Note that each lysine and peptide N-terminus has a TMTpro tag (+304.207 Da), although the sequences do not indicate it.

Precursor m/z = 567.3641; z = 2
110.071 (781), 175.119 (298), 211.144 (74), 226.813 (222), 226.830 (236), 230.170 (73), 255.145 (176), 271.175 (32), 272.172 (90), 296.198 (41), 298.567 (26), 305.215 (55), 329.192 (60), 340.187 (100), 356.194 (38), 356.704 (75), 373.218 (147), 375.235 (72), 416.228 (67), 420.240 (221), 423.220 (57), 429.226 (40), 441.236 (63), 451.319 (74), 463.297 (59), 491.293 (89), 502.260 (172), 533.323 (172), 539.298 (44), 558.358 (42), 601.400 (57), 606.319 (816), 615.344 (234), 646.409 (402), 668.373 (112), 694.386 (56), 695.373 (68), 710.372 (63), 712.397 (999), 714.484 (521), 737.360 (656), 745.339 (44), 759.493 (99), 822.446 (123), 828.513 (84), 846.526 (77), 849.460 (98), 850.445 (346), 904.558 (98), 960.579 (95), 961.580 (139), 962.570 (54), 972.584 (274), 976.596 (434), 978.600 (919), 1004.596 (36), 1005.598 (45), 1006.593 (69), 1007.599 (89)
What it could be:
1. DILISLR, 0.45
2. DIILSLR, 0.45
3. DILLSLR, 0.05
Mass alone cannot separate the I and L versions.
Annotated peaks under the best match: y_6 (714.484) | b_3 (646.409) | y_1 (175.119) | b_1 (420.240) | b_2 (533.323) | b_4 (759.493) | b_5-H2O (828.513) | b_5 (846.526) | y_3 (375.235) | y_5 (601.400) | cleaved tag (305.215) | prec-H2O 2+ (558.358) | y_2-NH3 (271.175)

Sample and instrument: The protease here was trypsin. Instrument for these spectra: Orbitrap Fusion Lumos.